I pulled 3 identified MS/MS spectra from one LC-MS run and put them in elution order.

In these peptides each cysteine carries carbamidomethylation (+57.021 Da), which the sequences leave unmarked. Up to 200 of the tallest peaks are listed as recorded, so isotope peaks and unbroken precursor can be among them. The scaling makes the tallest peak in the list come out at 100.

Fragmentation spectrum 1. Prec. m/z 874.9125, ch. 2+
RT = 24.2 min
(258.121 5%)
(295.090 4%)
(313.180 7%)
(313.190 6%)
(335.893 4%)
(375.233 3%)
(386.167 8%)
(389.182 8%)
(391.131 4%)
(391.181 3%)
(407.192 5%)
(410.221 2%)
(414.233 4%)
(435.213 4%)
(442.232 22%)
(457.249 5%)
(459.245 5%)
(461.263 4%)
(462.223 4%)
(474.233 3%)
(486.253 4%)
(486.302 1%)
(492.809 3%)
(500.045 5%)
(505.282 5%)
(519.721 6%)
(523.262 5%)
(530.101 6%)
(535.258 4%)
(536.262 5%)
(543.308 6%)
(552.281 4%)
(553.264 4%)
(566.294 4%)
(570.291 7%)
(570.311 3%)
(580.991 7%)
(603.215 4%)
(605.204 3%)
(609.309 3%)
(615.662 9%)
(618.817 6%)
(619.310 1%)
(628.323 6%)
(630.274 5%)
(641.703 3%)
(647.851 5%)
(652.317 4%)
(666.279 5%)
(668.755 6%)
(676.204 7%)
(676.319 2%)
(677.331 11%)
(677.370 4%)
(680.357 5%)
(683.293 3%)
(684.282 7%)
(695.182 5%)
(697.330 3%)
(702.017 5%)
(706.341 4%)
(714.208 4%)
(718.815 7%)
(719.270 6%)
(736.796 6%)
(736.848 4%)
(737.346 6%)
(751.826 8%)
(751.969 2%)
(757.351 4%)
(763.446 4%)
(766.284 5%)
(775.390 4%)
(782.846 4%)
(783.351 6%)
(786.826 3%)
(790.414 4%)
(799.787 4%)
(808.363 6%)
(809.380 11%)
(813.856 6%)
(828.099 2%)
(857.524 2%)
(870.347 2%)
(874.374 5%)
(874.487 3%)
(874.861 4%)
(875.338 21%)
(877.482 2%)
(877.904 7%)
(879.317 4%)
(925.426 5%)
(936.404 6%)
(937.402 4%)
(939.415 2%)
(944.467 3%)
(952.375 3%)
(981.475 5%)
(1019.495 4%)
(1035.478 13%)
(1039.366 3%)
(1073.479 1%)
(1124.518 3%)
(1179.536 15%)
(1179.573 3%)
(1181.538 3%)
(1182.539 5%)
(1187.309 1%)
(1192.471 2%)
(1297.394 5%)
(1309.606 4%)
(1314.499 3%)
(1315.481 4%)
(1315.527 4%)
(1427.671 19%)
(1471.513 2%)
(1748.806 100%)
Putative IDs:
#1 LAQEQGSVEMGDEISR: almost certain
Molecular formula: C70H117N21O29S; Calculated mass: 1747.8047 Da; Cleavages seen: 9 of 15; Residues the ladder does not order: L1-A2, G6-S7, E9-M10, D12-E13, I14-R16
Interpreted peaks: 1748.806 -> prec; 442.232 -> b4; 1179.536 -> y11; 1035.478 -> y9; 570.291 -> b5; 718.815 -> y13^2+; 783.351 -> y14^2+ 13C; 313.190 -> b3; 936.404 -> y8; 925.426 -> b9-NH3; 937.402 -> y8 13C; 414.233 -> a4; 553.264 -> b5-NH3; 782.846 -> y14^2+; 552.281 -> b5-H2O; 375.233 -> y3; 609.309 -> b6-H2O; 676.319 -> y6; 619.310 -> y5; 1073.479 -> b10

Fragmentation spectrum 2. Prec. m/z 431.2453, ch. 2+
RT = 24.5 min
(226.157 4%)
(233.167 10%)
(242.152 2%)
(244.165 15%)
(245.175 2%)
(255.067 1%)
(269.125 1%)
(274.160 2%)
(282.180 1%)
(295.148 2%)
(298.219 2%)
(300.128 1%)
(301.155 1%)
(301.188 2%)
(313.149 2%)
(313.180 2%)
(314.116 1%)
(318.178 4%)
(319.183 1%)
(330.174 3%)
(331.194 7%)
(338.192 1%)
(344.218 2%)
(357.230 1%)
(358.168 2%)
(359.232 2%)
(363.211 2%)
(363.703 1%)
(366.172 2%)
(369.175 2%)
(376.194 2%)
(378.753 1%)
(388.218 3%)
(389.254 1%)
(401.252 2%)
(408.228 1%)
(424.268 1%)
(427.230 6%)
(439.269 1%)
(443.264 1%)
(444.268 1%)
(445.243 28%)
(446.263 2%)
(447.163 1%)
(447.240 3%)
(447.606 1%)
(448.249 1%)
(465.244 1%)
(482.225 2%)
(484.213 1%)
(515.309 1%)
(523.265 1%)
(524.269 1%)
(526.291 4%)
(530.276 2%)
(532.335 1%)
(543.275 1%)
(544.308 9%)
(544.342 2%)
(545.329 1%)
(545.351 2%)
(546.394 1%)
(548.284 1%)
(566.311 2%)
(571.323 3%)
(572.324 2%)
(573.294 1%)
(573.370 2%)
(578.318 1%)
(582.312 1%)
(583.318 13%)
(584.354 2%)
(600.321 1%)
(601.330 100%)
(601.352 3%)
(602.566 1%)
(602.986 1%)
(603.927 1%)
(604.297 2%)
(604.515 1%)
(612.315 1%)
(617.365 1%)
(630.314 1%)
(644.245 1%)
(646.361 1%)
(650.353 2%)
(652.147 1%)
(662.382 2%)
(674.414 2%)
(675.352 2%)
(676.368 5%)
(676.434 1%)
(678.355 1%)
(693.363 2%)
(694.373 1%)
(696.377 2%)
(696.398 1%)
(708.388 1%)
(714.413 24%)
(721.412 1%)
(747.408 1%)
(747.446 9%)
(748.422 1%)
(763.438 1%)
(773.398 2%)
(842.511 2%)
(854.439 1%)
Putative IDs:
#1 FLGVGGSPK: almost certain
Molecular formula: C40H64N10O11; Calculated mass: 860.4756 Da; Cleavages seen: 7 of 8; Residues the ladder does not order: P8-K9
Interpreted peaks: 601.330 -> y7; 445.243 -> y5; 714.413 -> y8; 244.165 -> y2; 583.318 -> y7-H2O; 233.167 -> a2; 544.308 -> y6; 331.194 -> y3; 427.230 -> y5-H2O; 318.178 -> b3; 226.157 -> y2-H2O; 388.218 -> y4; 319.183 -> b3 13C; 696.398 -> y8-H2O

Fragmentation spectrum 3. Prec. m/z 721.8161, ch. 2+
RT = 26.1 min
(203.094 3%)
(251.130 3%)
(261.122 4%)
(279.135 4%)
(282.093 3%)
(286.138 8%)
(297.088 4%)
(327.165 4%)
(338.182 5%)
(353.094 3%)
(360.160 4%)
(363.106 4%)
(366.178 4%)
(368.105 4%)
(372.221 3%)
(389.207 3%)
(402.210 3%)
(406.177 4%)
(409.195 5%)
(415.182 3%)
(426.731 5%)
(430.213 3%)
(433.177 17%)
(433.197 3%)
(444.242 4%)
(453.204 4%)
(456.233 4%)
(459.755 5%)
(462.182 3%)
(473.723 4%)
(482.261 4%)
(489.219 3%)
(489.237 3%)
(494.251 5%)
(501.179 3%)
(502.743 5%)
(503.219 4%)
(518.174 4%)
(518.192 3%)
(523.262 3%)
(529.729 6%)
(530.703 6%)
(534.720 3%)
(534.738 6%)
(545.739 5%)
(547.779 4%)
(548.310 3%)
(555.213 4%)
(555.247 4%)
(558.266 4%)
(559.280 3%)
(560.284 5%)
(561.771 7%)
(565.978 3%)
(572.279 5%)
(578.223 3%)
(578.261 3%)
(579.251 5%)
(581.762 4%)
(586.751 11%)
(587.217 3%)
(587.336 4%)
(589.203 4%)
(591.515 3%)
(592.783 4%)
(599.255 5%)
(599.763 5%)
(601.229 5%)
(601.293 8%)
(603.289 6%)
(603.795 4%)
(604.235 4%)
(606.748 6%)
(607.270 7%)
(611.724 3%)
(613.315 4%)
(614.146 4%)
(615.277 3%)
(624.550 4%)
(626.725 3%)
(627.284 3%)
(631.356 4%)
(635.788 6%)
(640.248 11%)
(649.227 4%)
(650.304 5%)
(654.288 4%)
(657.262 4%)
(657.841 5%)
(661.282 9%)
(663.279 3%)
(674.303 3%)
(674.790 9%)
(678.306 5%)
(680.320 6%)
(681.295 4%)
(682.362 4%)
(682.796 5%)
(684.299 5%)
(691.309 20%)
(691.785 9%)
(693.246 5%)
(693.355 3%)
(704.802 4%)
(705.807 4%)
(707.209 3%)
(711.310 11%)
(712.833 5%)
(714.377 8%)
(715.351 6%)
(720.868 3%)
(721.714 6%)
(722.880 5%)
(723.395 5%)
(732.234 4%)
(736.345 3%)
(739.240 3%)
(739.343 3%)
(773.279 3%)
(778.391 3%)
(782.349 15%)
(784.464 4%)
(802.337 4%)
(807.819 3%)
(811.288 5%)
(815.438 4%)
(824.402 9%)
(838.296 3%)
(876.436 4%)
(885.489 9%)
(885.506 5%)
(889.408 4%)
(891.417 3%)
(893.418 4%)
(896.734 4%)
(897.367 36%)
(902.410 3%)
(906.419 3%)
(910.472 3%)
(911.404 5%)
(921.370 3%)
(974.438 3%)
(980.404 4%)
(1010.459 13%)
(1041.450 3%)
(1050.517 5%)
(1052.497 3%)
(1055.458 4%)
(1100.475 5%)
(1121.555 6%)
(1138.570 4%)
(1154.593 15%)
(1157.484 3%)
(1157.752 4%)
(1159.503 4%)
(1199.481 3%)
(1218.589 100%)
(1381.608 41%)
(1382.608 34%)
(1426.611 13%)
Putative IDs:
#1 GDIM[Oxidation]IDAGNSDYR: almost certain
Molecular formula: C58H91N17O24S; Calculated mass: 1441.6144 Da; Cleavages seen: 9 of 12; Residues the ladder does not order: G1-D2, N9-S10, Y12-R13
Interpreted peaks: 897.367 -> y8; 433.177 -> b4; 782.349 -> y7; 1010.459 -> y9; 711.310 -> y6; 661.282 -> b6; 286.138 -> b3; 635.788 -> y11^2+; 684.299 -> y12-H2O^2+; 579.251 -> y10^2+; 338.182 -> y2; 603.795 -> y11-CH4SO^2+; 482.261 -> b5-CH4SO; 453.204 -> y3; 654.288 -> y5; 627.284 -> y11-NH3^2+; 1157.484 -> y10; 1041.450 -> b11-CH4SO

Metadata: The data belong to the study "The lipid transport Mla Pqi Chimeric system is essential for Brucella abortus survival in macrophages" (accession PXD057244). The sample derives from Brucella abortus. Recorded for this sample: material: cell lysate; extract: Strep-tag affinity pull-down of MpcA (MagStrep XT beads). Protease: trypsin. Measured on timsTOF Pro.